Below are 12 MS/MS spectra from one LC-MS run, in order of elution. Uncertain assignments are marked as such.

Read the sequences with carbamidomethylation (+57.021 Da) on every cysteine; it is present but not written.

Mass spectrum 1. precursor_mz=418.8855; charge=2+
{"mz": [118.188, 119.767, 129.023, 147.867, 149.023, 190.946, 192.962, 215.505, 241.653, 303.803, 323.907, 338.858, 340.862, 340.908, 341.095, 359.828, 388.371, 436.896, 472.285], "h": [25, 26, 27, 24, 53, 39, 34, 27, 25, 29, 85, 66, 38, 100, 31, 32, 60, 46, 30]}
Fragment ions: no assignments
Assignment: not identified

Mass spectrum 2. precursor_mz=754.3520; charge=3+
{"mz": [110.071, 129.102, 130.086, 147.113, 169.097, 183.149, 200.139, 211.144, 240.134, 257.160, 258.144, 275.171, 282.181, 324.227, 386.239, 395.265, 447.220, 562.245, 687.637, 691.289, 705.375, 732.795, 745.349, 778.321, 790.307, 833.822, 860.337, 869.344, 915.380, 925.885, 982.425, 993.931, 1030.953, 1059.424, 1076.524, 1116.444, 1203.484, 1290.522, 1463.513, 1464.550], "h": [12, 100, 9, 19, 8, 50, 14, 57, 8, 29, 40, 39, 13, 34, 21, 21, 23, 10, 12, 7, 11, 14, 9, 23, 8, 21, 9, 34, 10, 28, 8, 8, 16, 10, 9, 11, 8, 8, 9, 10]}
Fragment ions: no assignments
Assignment: not identified

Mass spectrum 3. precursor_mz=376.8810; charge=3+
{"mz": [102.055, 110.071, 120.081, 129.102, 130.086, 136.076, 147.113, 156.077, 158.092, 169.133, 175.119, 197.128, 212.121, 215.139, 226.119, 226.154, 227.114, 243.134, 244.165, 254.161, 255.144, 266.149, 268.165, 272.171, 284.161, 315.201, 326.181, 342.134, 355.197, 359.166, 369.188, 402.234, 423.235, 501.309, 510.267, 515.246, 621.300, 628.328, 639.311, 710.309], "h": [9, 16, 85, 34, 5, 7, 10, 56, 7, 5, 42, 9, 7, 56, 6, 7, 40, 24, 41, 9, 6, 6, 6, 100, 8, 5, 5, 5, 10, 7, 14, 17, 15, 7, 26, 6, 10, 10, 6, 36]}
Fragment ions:
y1	147.113
y2	244.165
y3	315.201
y4	402.234
b6	628.328
y1-H2O	129.102
y1-NH3	130.086
y2-H2O	226.154
b7-H2O 2+	355.197
Assignment: IKGDVDVSAPK
Assignment confidence: 85%
Alternatives: other, 15%
Error: +2.2 ppm | From protein: Neuroblast differentiation-associated protein AHNAK (AHNAK, Q09666) | Organism: Homo sapiens
Probable co-eluting peptide: LESPVAH [z=2] - y1 156.077, y2 227.114, b2 243.134, y3 326.181, y4 423.235, y5 510.267, y6 639.311

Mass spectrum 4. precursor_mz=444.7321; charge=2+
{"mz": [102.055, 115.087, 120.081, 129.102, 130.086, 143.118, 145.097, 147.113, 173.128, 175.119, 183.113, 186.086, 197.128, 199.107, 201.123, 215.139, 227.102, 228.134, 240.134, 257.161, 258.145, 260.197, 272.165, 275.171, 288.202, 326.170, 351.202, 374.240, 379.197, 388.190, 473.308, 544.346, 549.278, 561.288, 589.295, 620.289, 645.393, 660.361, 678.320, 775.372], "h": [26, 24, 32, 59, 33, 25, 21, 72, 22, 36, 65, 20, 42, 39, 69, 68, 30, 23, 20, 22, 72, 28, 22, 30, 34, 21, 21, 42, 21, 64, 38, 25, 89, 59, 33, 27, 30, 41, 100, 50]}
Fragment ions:
y1	175.119
y4	549.278
y5	678.320
y6	775.372
y6 2+	388.190
imm. E	102.055
Assignment: LPEYNPR
Assignment confidence: 85%
Alternatives: other, 15%
Error: -0.5 ppm | From protein: Protein RCC2 (RCC2, Q9P258) | Organism: Homo sapiens

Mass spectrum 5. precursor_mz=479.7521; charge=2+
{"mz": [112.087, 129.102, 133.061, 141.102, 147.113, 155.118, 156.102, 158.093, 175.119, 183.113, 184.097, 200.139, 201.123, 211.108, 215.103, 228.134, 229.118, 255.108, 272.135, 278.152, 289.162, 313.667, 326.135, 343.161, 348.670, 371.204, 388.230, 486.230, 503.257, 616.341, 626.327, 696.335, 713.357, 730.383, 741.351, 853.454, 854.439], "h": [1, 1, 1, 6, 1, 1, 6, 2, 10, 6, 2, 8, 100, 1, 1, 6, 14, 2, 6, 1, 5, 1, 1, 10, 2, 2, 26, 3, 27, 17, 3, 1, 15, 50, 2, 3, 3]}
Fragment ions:
y1	175.119
y2	289.162
y3	388.230
y4	503.257
y5	616.341
y6	730.383
b2	229.118
b3	343.161
y1-NH3	158.093
y2-NH3	272.135
y3-NH3	371.204
y4-NH3	486.230
y6-NH3	713.357
b2-H2O	211.108
b3-NH3	326.135
a2	201.123
int IN-CO	200.139
int DV	215.103
int IN	228.134
imm. R-NH3	112.087
Assignment: DINLDVNR
Assignment confidence: 90%
Alternatives: none
Error: +1.8 ppm | From protein: Valine--tRNA ligase (VARS1, P26640) | Organism: Homo sapiens

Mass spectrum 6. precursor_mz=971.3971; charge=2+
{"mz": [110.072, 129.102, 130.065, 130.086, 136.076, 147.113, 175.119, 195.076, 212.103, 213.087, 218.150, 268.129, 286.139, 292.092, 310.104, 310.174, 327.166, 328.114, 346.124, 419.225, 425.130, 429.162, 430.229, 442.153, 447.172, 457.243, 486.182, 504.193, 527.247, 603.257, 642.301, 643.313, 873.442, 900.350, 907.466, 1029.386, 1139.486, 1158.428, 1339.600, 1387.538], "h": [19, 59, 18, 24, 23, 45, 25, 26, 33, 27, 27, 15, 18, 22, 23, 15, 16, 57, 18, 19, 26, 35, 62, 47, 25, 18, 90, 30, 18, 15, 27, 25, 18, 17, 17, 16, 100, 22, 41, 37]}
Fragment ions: no assignments
Assignment: no reliable match

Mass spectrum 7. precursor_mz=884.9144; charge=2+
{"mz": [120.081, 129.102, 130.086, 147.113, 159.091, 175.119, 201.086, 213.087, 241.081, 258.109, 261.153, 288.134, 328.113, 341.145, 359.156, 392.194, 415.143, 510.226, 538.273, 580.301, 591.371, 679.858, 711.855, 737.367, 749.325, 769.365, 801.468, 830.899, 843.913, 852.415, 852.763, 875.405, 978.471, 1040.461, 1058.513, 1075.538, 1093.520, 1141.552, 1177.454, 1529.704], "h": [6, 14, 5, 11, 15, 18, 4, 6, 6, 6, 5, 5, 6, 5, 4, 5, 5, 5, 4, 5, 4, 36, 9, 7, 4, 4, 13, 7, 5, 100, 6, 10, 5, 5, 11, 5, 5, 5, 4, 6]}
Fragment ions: no assignments
Assignment: not identified

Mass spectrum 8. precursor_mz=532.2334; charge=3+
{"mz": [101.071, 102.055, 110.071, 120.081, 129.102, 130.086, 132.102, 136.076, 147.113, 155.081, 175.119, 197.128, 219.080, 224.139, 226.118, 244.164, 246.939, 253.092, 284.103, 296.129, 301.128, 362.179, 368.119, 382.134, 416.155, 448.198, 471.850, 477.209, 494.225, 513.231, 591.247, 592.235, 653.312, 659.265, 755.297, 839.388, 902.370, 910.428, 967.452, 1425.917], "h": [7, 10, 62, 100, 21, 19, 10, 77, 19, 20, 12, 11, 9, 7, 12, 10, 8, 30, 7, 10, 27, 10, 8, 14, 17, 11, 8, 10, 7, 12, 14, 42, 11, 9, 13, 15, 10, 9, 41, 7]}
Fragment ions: no assignments
Assignment: no peptide assigned

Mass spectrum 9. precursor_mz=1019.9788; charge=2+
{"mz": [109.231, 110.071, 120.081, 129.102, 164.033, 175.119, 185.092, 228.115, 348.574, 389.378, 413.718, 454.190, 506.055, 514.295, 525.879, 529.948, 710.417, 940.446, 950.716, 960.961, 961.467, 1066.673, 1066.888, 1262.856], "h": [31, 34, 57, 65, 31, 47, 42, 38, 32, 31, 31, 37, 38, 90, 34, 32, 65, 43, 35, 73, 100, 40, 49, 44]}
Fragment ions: no assignments
Assignment: unassigned

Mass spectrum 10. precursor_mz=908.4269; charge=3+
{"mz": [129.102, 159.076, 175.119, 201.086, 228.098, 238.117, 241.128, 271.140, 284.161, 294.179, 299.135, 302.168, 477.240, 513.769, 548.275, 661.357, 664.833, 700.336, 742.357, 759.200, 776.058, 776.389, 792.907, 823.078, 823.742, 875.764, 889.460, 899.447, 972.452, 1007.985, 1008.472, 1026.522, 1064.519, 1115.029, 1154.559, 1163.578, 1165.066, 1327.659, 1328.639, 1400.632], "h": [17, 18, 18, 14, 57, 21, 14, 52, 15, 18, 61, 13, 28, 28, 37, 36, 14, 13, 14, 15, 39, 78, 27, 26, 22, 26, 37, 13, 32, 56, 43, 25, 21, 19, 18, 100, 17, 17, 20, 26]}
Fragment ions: no assignments
Assignment: unidentified

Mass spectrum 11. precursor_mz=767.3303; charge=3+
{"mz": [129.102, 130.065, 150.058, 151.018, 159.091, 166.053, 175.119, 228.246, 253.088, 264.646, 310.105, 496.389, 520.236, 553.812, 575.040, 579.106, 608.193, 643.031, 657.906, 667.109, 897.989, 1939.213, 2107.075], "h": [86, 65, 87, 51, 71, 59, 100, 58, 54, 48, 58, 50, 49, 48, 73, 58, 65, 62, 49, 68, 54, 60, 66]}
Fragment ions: no assignments
Assignment: no reliable match

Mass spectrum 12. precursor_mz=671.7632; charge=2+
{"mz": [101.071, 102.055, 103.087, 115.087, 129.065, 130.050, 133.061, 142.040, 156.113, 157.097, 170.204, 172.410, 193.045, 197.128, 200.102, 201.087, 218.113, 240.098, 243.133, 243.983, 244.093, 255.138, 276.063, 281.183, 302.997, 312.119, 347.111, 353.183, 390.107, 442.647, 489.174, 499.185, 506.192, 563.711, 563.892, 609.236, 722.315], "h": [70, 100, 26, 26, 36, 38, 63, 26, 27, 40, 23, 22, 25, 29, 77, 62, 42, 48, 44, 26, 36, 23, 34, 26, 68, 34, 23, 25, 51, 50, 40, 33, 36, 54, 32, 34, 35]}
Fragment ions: no assignments
Assignment: unknown

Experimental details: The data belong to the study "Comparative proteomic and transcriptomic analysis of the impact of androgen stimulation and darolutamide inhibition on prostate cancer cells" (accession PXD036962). This one is from Homo sapiens. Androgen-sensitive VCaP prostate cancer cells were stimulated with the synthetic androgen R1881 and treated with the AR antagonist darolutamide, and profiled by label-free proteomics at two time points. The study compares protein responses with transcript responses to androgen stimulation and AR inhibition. Sample details: strain: VCaP; material: prostate cancer cell line. The peptides come from proteins digested with trypsin. The instrument in this experiment was Q Exactive Plus; ions were fragmented by HCD.